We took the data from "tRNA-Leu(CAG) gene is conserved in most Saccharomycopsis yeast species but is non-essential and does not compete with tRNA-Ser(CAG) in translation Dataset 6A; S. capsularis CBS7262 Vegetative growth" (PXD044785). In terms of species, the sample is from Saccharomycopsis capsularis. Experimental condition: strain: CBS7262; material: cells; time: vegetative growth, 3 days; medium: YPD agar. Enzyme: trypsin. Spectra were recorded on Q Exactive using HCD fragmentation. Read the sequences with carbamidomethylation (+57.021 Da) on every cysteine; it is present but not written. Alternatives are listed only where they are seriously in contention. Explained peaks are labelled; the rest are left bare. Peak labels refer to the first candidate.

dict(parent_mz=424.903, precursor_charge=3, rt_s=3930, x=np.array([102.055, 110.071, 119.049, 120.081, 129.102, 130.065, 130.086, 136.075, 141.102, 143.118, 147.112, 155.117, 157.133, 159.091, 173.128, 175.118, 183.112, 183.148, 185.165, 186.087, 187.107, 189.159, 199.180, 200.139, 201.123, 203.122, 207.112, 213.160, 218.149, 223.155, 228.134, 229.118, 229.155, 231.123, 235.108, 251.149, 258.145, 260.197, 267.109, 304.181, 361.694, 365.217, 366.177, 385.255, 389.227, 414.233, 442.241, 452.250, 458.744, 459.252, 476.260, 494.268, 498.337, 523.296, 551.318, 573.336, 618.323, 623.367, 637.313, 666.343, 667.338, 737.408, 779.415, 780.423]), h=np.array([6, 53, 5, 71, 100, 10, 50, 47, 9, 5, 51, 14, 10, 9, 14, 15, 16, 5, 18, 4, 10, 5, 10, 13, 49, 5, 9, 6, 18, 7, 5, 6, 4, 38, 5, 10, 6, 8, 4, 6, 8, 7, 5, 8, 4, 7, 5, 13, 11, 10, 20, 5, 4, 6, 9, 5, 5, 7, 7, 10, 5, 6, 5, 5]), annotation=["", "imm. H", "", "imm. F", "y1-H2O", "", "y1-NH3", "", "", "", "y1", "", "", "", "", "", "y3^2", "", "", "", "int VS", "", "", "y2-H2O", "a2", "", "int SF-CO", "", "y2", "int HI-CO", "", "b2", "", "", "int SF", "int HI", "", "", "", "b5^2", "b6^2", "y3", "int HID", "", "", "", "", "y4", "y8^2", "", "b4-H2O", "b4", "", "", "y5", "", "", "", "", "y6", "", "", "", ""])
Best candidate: DLKHIDVSFAK - 99%
Elemental formula: C58H93N15O17; Theoretical neutral mass: 1271.6874 Da; Cleavages seen: 9 of 10; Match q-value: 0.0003; Protein match: L8 (DASC09_048840, A0AAV5QSU0); Protein positions: 37-47; Order taken from the database: D1-L2